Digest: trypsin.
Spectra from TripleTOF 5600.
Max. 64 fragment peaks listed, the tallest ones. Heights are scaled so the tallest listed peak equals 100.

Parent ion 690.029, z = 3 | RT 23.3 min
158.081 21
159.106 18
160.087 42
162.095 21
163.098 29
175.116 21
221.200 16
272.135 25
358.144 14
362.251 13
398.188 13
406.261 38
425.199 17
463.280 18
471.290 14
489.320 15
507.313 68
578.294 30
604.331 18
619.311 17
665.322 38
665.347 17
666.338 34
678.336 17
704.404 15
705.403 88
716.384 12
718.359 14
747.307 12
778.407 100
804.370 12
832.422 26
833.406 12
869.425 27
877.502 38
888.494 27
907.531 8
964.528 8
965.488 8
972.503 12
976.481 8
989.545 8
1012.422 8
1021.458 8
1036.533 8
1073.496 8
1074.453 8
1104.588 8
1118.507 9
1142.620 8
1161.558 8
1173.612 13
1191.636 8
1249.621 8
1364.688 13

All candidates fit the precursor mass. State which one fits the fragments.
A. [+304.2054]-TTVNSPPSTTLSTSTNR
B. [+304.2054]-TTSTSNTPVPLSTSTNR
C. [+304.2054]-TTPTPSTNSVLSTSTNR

C
The matched b and y ions number 6 for A, 6 for B and 9 for C.

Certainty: confident
Peak identities: y1 = 175.116 | y2-NH3 = 272.135 | b1 = 406.261 | b2 = 507.313 | y5 = 578.294 | y6 = 665.322 | b4 = 705.403 | y7 = 778.407 | b8 = 1104.588 | b9-H2O = 1173.612 | b9 = 1191.636 | y12-NH3 = 1249.621